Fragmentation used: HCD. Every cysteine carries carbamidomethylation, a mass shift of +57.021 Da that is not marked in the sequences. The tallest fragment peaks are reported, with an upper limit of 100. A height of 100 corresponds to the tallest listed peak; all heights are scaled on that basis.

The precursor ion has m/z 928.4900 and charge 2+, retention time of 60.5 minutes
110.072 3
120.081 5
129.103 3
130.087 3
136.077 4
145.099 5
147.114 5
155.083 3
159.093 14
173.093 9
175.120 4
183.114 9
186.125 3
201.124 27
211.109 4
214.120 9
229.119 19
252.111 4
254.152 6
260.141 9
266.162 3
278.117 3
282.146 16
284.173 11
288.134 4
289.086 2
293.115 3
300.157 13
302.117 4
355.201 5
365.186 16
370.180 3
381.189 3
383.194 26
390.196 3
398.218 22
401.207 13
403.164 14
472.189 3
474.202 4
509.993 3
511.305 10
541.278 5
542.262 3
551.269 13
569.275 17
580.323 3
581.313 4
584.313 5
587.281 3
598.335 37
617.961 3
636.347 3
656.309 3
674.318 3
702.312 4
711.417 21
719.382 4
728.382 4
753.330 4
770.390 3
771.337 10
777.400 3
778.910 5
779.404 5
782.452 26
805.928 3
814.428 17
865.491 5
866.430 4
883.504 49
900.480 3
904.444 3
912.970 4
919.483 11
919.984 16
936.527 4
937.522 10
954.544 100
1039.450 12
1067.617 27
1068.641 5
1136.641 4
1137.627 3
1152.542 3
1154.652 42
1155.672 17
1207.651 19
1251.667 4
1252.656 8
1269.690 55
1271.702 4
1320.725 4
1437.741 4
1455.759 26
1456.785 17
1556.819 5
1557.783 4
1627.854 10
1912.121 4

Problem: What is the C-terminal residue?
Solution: It is lysine (K).

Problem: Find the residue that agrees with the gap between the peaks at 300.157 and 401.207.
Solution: The spacing comes out at 101.050. That corresponds to threonine (T), residue mass 101.048.

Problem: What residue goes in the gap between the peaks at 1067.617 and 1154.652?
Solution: The gap comes to 87.035. The residue that fits is serine (S), residue mass 87.032.

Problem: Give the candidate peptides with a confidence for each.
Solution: EVATWDSIATALSLNHK
Reliability: 99%

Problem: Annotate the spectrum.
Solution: y1 = 147.114; y2 = 284.173; y3 = 398.218; y4 = 511.305; y5 = 598.335; y6 = 711.417; y7 = 782.452; y8 = 883.504; y9 = 954.544; y10 = 1067.617; y11 = 1154.652; y12 = 1269.690; y13 = 1455.759; y13++ = 728.382; y14 = 1556.819; y14++ = 778.910; y15 = 1627.854; y15++ = 814.428; b2 = 229.119; b3 = 300.157; b4 = 401.207; b5 = 587.281; b6 = 702.312; y1-H2O = 129.103; y1-NH3 = 130.087; y2-H2O = 266.162; y3-NH3 = 381.189; y5-H2O = 580.323; y5-NH3 = 581.313; y8-H2O = 865.491; y9-H2O = 936.527; y9-NH3 = 937.522; y11-H2O = 1136.641; y11-NH3 = 1137.627; y12-H2O = 1251.667; y12-NH3 = 1252.656; y13-H2O = 1437.741; y13-H2O++ = 719.382; y14-NH3++ = 770.390; b2-H2O = 211.109; b3-H2O = 282.146; b4-H2O = 383.194; b5-H2O = 569.275; b7-H2O = 771.337; a2 = 201.124; a6 = 674.318; parent-H2O++ = 919.483; parent-NH3++ = 919.984; internal AT-CO = 145.099; internal AT-H2O = 155.083; internal AT = 173.093; internal NH = 252.111; internal TW-CO = 260.141; internal TW = 288.134; internal WD = 302.117; internal TWD = 403.164; internal ATWD = 474.202; immonium H = 110.072; immonium W = 159.093

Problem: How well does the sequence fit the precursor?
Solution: Calculation gives m/z 928.4811, hence an error of +9.6 ppm.

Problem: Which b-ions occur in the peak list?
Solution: b2, b3, b4, b5 and b6.

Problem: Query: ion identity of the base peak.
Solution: Ion y9 is the peak at m/z 954.544: the last 9 residues (ATALSLNHK), charge 1+.